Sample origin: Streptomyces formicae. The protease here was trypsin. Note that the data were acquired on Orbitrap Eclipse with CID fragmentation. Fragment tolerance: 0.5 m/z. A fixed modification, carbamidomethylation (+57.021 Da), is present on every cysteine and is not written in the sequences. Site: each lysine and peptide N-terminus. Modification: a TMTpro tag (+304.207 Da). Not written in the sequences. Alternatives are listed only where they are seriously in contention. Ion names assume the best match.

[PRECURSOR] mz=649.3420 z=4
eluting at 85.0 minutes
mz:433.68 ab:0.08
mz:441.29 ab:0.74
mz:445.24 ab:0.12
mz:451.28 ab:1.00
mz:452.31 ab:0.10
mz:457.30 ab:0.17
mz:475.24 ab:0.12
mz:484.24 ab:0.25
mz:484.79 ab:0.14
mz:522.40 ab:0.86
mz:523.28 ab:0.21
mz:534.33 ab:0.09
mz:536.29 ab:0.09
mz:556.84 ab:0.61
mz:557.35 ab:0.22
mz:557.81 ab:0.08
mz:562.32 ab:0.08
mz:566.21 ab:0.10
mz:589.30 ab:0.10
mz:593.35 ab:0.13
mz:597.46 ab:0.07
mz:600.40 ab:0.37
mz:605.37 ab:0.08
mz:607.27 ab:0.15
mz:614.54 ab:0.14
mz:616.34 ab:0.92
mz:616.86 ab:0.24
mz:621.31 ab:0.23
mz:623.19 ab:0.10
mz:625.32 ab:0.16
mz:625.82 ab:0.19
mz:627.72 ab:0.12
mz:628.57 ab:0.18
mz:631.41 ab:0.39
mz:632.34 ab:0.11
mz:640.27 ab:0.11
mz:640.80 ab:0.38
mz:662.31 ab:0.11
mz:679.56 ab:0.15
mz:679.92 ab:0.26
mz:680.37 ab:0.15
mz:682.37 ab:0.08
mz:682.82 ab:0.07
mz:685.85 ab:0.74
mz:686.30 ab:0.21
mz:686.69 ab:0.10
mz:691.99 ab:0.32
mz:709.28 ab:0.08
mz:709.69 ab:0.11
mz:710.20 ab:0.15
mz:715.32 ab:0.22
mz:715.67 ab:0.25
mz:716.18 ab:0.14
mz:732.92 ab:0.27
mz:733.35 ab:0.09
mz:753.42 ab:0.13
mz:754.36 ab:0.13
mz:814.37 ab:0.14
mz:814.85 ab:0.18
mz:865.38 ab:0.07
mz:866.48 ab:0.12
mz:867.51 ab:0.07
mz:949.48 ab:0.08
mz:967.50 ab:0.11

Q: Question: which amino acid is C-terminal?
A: That is lysine (K).

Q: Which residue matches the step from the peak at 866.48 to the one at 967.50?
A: The observed gap, 101.02, agrees with the residue mass of threonine (T), 101.05.

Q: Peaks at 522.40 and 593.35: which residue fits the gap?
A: The observed gap, 70.95, agrees with the residue mass of alanine (A), 71.04.

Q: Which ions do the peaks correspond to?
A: [(451.28, "y1"), (452.31, "y1 M+1"), (522.40, "y2"), (523.28, "y2 M+1"), (593.35, "y3"), (625.32, "y9^2"), (682.37, "y10^2"), (732.92, "y11^2"), (753.42, "b4"), (814.37, "y12^2"), (865.38, "y13^2"), (866.48, "b5"), (867.51, "b5 M+1"), (949.48, "b6-H2O"), (967.50, "b6")]

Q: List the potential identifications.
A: DGFELTYTNPLSEETAAK - 0.99

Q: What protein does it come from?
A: Putative large multi-functional protein (KY5_0679, A0A291Q2I4), residues 556 to 573.

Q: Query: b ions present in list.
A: b4, b5 and b6.

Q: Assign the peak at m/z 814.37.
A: You are looking at y12^2 at m/z 814.37, which corresponds to the last 12 residues (YTNPLSEETAAK), charge 2+.

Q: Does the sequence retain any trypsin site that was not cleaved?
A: None present.